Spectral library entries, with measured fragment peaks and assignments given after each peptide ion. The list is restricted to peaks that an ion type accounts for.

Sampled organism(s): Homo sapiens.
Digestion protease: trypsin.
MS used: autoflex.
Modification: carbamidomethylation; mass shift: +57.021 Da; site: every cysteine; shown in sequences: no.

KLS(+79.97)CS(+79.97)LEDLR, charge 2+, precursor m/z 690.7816
242.19 67 b2
288.20 162 y2
403.23 40 y3
471.24 21 b4-H3PO4
532.27 53 y4
641.79 999 p-H3PO4^2
645.35 32 y5
682.27 29 p-NH3^2
874.40 61 y7-H3PO4
995.39 126 b8-H3PO4
1041.40 87 y8-H3PO4
1093.36 40 b8
1139.37 62 y8
1154.49 23 y9-H3PO4
Certainty: very strong

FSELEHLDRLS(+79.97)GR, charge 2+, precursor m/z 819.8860
414.25 14 y4-H3PO4
468.26 18 y8-H3PO4^2
570.35 23 y5-H3PO4
697.35 14 y12-H3PO4^2
743.33 16 b6
770.89 999 p-H3PO4^2
810.88 10 p-H2O^2
811.38 12 p-NH3^2
856.42 14 b7
896.44 15 y7
971.45 23 b8
1033.49 30 y8
Certainty: very strong

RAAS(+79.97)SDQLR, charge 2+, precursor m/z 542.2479
368.20 29 b4-H3PO4
416.26 74 y3
493.26 999 p-H3PO4^2
533.24 30 p-H2O^2
533.74 67 p-NH3^2
570.26 62 b6-H3PO4
618.32 21 y5
668.24 50 b6
687.34 16 y6-H3PO4
758.38 35 y7-H3PO4
785.31 21 y6
811.41 14 b8-H3PO4
829.41 21 y8-H3PO4
856.35 21 y7
Certainty: strong

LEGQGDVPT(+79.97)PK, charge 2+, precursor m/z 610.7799
243.13 96 b2
424.25 84 y4-H3PO4
481.21 56 y9-NH3^2
522.23 493 y4
545.24 53 y10-H2O^2
561.79 54 p-H3PO4^2
621.30 279 y5
638.35 91 y6-H3PO4
695.37 101 y7-H3PO4
736.32 300 y6
793.35 873 y7
823.43 82 y8-H3PO4
880.44 205 y9-H3PO4
904.38 80 y8-NH3
978.42 999 y9
1089.45 98 y10-H2O
1107.48 149 y10
Certainty: very strong